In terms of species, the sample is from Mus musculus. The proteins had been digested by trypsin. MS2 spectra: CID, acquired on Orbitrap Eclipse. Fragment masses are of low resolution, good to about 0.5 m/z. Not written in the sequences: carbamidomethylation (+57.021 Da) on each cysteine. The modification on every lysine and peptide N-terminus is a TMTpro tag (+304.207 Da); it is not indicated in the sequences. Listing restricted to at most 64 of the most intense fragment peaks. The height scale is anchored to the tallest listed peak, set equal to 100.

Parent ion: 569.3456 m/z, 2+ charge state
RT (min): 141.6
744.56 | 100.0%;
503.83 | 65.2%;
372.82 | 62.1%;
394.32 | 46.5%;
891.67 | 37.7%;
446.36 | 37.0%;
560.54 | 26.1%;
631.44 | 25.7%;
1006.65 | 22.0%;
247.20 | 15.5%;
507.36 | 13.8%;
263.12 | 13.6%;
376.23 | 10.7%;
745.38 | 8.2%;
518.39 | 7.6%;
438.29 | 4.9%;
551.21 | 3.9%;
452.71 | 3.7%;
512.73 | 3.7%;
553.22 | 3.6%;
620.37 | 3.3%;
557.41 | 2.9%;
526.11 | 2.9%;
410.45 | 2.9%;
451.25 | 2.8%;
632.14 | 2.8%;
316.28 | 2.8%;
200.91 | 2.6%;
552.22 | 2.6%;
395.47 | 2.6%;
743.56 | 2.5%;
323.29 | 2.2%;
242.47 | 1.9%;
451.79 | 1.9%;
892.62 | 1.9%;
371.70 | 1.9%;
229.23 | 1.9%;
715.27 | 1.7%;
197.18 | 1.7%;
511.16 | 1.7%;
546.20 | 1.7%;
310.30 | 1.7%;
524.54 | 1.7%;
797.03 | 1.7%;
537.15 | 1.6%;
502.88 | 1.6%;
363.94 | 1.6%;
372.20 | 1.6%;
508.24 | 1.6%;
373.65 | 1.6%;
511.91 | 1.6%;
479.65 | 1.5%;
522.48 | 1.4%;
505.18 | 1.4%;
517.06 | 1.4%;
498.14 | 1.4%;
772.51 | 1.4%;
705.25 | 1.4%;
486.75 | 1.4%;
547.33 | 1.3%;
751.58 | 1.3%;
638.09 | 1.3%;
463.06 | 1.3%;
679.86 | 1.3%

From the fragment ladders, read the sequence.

Converting the precursor at m/z 569.3456 (2+) to neutral mass gives 1136.677 Da.

y-ion ladder, read starting at the C-terminus, from H2O plus a proton (19.018):
y2 247.20: +228.18 = a gap that may be D + L/I, or E + V, or M + P, or N + N (this step gives no order)
y3 394.32: +147.12 = F
y4 507.36: +113.04 = L/I
y5 620.37: +113.01 = L/I
Remainder from the last y ion to MH+: 517.31 = a gap that may be G + R, or N + V, after taking off the terminal +304.21 (this step gives no order)

b series, N-terminal end first, starting from the mass of a proton (1.007):
b2 518.39: +517.38 = a gap that may be G + R, or N + V, after taking off the terminal +304.21 (this step gives no order)
b3 631.44: +113.05 = L/I
b4 744.56: +113.12 = L/I
b5 891.67: +147.11 = F
b6 1006.65: +114.98 = D
From: last b ion; to: whole peptide (MH+ - H2O); difference: 113.02 = L/I

These singly charged ions give only part of the sequence: (517.38 Da)LLFDL. Each L may be isoleucine.

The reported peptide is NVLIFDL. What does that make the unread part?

517.38 = (tmtpro)-NV (calculated 517.318)
The peptide's calculated mass is 1136.677 Da.

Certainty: 99%
Marked peaks: 247.20 y2, 394.32 y3, 507.36 y4, 620.37 y5, 518.39 b2, 631.44 b3, 744.56 b4, 891.67 b5, 1006.65 b6, 376.23 y3-H2O, 560.54 p-H2O^2, 395.47 y3 isotope, 508.24 y4 isotope, 745.38 b4 isotope, 892.62 b5 isotope